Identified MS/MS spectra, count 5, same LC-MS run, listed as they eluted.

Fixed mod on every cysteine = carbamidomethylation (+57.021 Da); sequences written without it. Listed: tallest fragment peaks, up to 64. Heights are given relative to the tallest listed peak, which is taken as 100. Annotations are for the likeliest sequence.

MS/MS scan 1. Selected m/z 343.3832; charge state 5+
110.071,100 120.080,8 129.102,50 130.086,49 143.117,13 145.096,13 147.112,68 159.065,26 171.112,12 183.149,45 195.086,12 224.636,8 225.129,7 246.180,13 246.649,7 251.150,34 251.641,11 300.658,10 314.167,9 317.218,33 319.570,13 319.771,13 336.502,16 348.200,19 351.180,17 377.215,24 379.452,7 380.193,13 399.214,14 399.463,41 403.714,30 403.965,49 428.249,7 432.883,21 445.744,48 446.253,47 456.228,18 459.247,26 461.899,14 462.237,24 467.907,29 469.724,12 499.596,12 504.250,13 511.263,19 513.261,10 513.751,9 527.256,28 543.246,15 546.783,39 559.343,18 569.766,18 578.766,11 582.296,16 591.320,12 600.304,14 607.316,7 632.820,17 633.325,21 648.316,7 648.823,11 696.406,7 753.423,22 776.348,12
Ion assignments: 147.112 (y1 +K); 246.180 (y2 +V); 317.218 (y3 +A); 559.343 (y5 +LE); 696.406 (y6 +H); 753.423 (y7 +G); 377.215 (y7^2); 445.744 (y8^2 +H); 511.263 (y9^2 +M); 546.783 (y10^2 +A); 582.296 (y11^2 +A); 632.820 (y12^2 +T); 467.907 (y13^3 +H); 225.129 (b4^2); 129.102 (y1-H2O); 130.086 (y1-NH3); 428.249 (y4-H2O); 171.112 (a2); 195.086 (int HG); 251.150 (int LH); 348.200 (int PLH); 380.193 (int HLE); 591.320 (int PLHTAA); 110.071 (Imm-H); 633.325 (y12^2 13C)
Peptide: TPLHTAAMHGHLEAVK (99%)
PTMs: none; Intensity explained: 50%; Backbone bonds with an ion: 12 of 15

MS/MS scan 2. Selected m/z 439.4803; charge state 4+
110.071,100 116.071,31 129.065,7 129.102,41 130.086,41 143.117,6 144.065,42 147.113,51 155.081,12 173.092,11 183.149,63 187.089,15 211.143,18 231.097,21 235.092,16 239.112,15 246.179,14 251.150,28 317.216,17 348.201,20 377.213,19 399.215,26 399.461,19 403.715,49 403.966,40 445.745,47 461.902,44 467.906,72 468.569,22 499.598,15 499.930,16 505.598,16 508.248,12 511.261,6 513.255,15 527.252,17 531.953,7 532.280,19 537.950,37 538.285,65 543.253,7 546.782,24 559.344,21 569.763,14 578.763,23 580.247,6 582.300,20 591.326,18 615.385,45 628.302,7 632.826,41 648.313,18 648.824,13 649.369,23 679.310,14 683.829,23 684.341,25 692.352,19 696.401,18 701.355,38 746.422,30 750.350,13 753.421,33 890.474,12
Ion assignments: 147.113 (y1 +K); 246.179 (y2 +V); 317.216 (y3 +A); 559.344 (y5 +LE); 696.401 (y6 +H); 753.421 (y7 +G); 377.213 (y7^2); 890.474 (y8 +H); 445.745 (y8^2); 511.261 (y9^2 +M); 546.782 (y10^2 +A); 582.300 (y11^2 +A); 632.826 (y12^2 +T); 701.355 (y13^2 +H); 467.906 (y13^3); 505.598 (y14^3 +L); 537.950 (y15^3 +P); 403.715 (y15^4); 144.065 (b1 +(ac)-T); 129.102 (y1-H2O); 130.086 (y1-NH3); 692.352 (y13-H2O^2); 116.071 (a1); 155.081 (int TA-H2O); 173.092 (int TA); 183.149 (int PL-CO); 211.143 (int PL); 239.112 (int HT); 251.150 (int LH); 348.201 (int PLH); 591.326 (int PLHTAA); 110.071 (Imm-H); 403.966 (y15^4 13C); 538.285 (y15^3 13C)
Peptide: (ac)-TPLHTAAMHGHLEAVK (99%)
PTMs: acetylation on the N-terminus; Intensity explained: 67%; Backbone bonds with an ion: 14 of 15

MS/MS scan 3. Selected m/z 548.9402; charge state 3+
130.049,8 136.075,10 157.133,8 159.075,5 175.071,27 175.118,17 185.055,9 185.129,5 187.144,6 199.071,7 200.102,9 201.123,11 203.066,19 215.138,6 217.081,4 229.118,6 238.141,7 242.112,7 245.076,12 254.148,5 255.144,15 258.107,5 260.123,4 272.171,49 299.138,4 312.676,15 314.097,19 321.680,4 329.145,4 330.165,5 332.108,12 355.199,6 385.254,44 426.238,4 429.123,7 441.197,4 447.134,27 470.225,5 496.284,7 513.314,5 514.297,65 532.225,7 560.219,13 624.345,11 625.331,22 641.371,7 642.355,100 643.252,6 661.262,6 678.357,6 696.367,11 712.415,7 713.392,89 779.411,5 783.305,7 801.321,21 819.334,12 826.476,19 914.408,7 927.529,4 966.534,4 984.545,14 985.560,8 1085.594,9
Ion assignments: 175.118 (y1 +R); 272.171 (y2 +P); 385.254 (y3 +L); 514.297 (y4 +Q(deam)); 642.355 (y5 +Q); 321.680 (y5^2); 713.392 (y6 +A); 826.476 (y7 +L); 927.529 (y8 +T); 984.545 (y9 +G); 1085.594 (y10 +T); 203.066 (b2 +DS); 332.108 (b3 +E); 447.134 (b4 +D); 560.219 (b5 +I); 661.262 (b6 +T); 819.334 (b8 +GT); 255.144 (y2-NH3); 496.284 (y4-H2O); 625.331 (y5-NH3); 696.367 (y6-NH3); 966.534 (y9-H2O); 185.055 (b2-H2O); 314.097 (b3-H2O); 429.123 (b4-H2O); 643.252 (b6-H2O); 801.321 (b8-H2O); 914.408 (b9-H2O); 175.071 (a2); 532.225 (a5); 157.133 (int LA-CO); 159.075 (int TG); 185.129 (int LA); 187.144 (int IT-CO); 199.071 (int SE-H2O); 200.102 (int AQ); 201.123 (int DI-CO); 215.138 (int IT); 217.081 (int SE); 229.118 (int DI); 242.112 (int TGT-H2O); 245.076 (int ED); 258.107 (int QQ(deam)); 260.123 (int TGT); 329.145 (int AQQ(deam)); 330.165 (int DIT)
Peptide: DSEDITGTLAQQ(deam)LPR (90%) or DSEDITGTLAQ(deam)QLPR (5%)
The peaks do not settle the modification site.
PTMs: deamidation on Q12; Intensity explained: 86%; Backbone bonds with an ion: 13 of 14

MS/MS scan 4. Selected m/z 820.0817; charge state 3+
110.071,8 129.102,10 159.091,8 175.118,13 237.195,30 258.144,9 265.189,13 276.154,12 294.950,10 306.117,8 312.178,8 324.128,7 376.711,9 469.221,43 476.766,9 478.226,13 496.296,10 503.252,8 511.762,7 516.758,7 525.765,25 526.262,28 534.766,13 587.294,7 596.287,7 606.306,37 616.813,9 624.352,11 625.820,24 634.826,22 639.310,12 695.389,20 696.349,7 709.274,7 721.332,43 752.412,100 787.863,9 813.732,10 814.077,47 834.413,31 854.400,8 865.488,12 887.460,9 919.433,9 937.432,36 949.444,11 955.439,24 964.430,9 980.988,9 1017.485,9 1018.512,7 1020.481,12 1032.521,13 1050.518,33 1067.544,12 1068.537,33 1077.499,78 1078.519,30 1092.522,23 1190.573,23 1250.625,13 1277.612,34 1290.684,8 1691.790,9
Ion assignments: 276.154 (y2 +EK); 606.306 (y5 +SKD); 721.332 (y6 +N(deam)); 834.413 (y7 +I); 949.444 (y8 +D); 1020.481 (y9 +A); 1077.499 (y10 +G); 1190.573 (y11 +L); 1277.612 (y12 +S); 639.310 (y12^2); 324.128 (b3 +EGH); 854.400 (b8); 955.439 (b9 +T); 478.226 (b9^2); 1068.537 (b10 +L); 534.766 (b10^2); 634.826 (b12^2 +LS); 129.102 (y1-H2O); 258.144 (y2-H2O); 306.117 (b3-H2O); 937.432 (b9-H2O); 469.221 (b9-H2O^2); 1050.518 (b10-H2O); 525.765 (b10-H2O^2); 1250.625 (b12-H2O); 625.820 (b12-H2O^2); 814.077 (prec-H2O^3); 110.071 (Imm-H); 526.262 (b10-H2O^2 13C)
Peptide: EGHTSTIQTLLSLGADIN(deam)SKDEK (99%)
PTMs: deamidation on N18; Intensity explained: 59%; Backbone bonds with an ion: 13 of 22

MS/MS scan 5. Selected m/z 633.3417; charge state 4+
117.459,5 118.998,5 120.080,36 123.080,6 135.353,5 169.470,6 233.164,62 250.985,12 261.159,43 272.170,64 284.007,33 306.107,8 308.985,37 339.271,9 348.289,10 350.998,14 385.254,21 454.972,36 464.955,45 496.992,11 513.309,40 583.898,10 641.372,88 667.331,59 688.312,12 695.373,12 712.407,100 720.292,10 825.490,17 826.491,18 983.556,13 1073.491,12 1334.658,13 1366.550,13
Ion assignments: 272.170 (y2 +PR); 385.254 (y3 +L); 513.309 (y4 +Q); 641.372 (y5 +Q); 712.407 (y6 +A); 825.490 (y7 +L); 983.556 (y9 +GT); 261.159 (b2 +FL); 667.331 (b12^2); 695.373 (y6-NH3); 233.164 (a2); 120.080 (Imm-F)
Peptide: FLLQSGLKDSEDITGTLAQQLPR (90%)
PTMs: none; Intensity explained: 63%; Backbone bonds with an ion: 9 of 22

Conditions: Species sampled: Homo sapiens. The proteins had been digested by trypsin. The technique used to fragment the peptides was HCD.